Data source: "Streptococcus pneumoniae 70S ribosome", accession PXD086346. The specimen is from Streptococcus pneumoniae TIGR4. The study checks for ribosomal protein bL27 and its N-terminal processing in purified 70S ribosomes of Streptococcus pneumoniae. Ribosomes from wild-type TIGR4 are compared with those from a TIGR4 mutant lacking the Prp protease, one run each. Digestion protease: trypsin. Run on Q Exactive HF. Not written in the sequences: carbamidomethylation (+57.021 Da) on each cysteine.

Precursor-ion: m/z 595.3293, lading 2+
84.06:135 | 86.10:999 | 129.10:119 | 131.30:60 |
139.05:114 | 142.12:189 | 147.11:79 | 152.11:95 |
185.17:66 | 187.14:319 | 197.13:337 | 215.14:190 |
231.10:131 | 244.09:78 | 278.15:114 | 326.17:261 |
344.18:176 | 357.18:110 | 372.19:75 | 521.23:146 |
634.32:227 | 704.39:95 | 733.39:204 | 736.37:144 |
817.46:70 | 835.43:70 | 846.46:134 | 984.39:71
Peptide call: LTEIVLNEMK - secure
Elemental formula: C52H92N12O17S
Calculated monoisotopic mass: 1188.6424 Da
Precursor error: +1.4 ppm
Explained intensity: 73%
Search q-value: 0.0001
Protein: Cyclic-di-AMP phosphodiesterase (SP_2205, A0A0H2USK7)
Stretches of unproven order: L1-T2, N7-E8
Fragment matches: Imm-L/I (86.10), y1-H2O (129.10), y1 (147.11), a2 (187.14), b2-H2O (197.13), b2 (215.14), internal-TE (231.10), internal-NE (244.09), y2 (278.15), b3-H2O (326.17), b3 (344.18), y4 (521.23), y5 (634.32), y6 (733.39), y7 (846.46)